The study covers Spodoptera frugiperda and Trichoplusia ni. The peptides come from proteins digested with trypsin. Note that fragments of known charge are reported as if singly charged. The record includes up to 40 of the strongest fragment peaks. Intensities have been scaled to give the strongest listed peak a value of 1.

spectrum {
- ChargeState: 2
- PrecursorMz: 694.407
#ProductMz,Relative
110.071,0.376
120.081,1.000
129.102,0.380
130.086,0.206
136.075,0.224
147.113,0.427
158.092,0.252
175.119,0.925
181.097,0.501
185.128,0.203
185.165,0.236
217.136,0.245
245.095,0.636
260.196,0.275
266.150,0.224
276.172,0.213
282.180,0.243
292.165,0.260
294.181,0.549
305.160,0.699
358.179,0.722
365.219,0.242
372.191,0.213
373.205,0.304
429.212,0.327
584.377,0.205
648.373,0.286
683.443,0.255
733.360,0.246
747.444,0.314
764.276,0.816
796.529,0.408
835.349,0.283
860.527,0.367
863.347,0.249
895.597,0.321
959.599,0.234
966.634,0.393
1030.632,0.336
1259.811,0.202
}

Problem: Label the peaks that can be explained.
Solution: 129.102 y_1-H2O, 130.086 y_1-NH3, 147.113 y_1, 181.097 b_2-CH4SO, 245.095 b_2, 260.196 y_2, 282.180 int PLA, 294.181 b_3-CH4SO, 358.179 b_3, 365.219 b_4-CH4SO, 429.212 b_4, 584.377 y_6-CH4SO, 648.373 y_6, 683.443 y_7-CH4SO, 747.444 y_7, 796.529 y_8-CH4SO, 860.527 y_8, 895.597 y_9-CH4SO, 959.599 y_9, 966.634 y_10-CH4SO, 1030.632 y_10

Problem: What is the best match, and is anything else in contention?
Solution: M[Oxidation]PLAVIVAM[Oxidation]GILK - 99%